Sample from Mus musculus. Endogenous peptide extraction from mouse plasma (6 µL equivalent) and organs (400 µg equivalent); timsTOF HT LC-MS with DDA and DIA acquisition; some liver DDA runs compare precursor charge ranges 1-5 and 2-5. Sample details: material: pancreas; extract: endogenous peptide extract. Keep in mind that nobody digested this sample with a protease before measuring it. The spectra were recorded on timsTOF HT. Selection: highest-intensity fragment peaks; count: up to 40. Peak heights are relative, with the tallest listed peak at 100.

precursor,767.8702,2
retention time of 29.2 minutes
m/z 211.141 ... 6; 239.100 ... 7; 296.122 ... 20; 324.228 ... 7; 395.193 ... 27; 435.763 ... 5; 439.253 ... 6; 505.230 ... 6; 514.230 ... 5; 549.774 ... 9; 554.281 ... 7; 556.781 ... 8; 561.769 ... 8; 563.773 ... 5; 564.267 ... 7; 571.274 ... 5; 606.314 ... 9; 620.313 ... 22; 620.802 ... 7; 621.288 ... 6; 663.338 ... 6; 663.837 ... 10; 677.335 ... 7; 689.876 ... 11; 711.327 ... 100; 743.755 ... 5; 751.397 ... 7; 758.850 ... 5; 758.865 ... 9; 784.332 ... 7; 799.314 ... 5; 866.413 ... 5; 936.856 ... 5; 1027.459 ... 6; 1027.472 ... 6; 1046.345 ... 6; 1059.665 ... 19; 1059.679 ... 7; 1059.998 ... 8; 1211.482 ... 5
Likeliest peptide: LPLDDDDDKIVGGY
Certainty: 0.99
Close rivals: none close
Modified residues: none; Formula: C67H103N15O26; Matched intensity: 63%; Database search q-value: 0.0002; Taxon: Mus musculus; Measured neutral mass: 1533.726 Da; Residues the ladder does not order: D8-K9
Peak identities: b2 = 211.14, y2 = 239.10, y3 = 296.12, b3 = 324.23, y4 = 395.19, b4 = 439.25, b9-H2O++ = 505.23, b9++ = 514.23, b5 = 554.28, b10-H2O++ = 561.77, b11++ = 620.31, b13++ = 677.34, y13++ = 711.33, y7 = 751.40, p-H2O++ = 758.87, b7 = 784.33, y8 = 866.41, b9 = 1027.46